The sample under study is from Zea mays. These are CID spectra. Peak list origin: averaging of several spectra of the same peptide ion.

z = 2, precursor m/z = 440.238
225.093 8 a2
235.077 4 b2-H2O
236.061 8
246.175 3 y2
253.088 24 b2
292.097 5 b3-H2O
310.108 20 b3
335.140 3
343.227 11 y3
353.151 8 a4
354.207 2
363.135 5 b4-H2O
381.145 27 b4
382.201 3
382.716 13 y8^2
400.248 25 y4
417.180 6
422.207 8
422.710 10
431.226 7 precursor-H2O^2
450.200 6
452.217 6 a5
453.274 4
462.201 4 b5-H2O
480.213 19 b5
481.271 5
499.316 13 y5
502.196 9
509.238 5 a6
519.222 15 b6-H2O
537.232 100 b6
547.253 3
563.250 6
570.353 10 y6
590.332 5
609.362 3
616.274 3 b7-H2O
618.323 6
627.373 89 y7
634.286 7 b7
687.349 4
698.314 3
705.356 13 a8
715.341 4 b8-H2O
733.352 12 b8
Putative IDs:
1. DHGAVGPVK (almost certain, 99%)
Formula: C38H62N12O12
Share of listed intensity explained: 83%
Backbone bonds with an ion: 8 of 8